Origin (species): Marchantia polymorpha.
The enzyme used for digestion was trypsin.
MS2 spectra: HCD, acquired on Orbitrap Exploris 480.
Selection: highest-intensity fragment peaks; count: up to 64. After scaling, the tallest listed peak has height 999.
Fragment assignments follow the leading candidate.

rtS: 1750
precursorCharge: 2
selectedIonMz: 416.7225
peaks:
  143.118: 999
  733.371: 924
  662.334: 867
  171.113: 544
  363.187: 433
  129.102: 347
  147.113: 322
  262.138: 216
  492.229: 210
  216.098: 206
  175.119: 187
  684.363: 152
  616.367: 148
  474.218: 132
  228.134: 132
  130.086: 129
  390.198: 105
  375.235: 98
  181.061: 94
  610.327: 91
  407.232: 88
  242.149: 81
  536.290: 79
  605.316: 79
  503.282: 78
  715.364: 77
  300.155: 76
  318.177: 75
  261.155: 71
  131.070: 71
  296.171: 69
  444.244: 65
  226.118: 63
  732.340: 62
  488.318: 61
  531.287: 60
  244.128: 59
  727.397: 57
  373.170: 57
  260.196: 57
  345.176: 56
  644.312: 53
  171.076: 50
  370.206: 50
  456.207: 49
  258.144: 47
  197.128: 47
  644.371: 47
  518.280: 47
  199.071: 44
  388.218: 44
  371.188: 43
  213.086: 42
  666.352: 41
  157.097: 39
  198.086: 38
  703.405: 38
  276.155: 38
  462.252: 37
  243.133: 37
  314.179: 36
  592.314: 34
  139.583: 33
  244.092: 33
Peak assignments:
- 129.102: y1-H2O
- 130.086: y1-NH3
- 143.118: a2
- 147.113: y1
- 171.113: b2
- 228.134: b3
- 242.149: internal AGL
- 243.133: internal LE
- 244.128: y2-H2O
- 262.138: y2
- 300.155: internal GLE
- 345.176: y3-H2O
- 363.187: y3
- 474.218: y4-H2O
- 492.229: y4
- 605.316: y5
- 662.334: y6
- 715.364: y7-H2O
- 733.371: y7
Interpretation: VAGLETDK
P(correct): 99%
Also possible: nothing close
Modifications: none; Chemical formula: C35H61N9O14; Mass error: -4.0 ppm; Explained intensity: 65%; Protein match: C2 domain-containing protein (AXG93_879s1070, A0A176WS12); Precursor neutral mass: 831.430 Da